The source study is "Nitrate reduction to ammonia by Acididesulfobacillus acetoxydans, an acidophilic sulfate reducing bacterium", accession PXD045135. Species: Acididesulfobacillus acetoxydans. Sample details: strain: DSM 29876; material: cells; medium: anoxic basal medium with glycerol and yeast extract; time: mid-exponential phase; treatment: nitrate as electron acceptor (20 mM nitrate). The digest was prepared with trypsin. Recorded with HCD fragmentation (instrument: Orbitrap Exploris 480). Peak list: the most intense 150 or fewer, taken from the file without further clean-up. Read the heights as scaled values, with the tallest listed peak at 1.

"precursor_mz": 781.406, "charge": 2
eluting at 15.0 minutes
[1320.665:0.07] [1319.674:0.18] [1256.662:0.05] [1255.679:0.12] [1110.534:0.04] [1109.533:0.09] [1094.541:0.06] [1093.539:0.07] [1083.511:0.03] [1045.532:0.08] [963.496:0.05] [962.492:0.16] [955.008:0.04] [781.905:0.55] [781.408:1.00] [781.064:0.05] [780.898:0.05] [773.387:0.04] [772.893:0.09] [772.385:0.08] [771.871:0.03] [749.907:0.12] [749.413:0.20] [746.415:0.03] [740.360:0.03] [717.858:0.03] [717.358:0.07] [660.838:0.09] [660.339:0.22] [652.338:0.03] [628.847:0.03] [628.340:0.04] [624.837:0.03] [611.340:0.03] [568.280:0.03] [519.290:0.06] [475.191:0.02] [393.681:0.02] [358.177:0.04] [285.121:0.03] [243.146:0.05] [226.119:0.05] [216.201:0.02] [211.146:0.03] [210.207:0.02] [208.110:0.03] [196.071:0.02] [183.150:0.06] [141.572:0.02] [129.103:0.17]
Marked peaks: internal PI-28 183.150, internal PI 211.146, b2-17 226.119, b2 243.146, y5 519.290, y12-64^2+ 628.340, y12^2+ 660.339, y12^2+ M+1 660.838, y13^2+ 717.358, y13^2+ M+1 717.858, y7 746.415, precursor-17^2+ 772.893, precursor-17^2+ M+1 773.387, precursor^2+ 781.408, precursor^2+ M+1 781.905, y9 962.492, y9 M+1 963.496, y10-64 1045.532, y10 1109.533, y10 M+1 1110.534, y12 1319.674
ID: KNPIM[Oxidation]SENISGLSR (prob. 0.90)
Modified residues: oxidation on M5
Formula: C64H112N20O23S
Calculated monoisotopic mass: 1560.7930 Da
Share of listed intensity explained: 66%
Bond coverage: 6 of 13
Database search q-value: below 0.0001
Protein match: Adenylosuccinate lyase (DEACI_1631, A0A8S0W2T4)
Protein positions: 269-282
Measured neutral mass: 1560.797 Da
Residues whose order the peaks leave open: P3-I4, S6-E7, N8-I9, S10-R14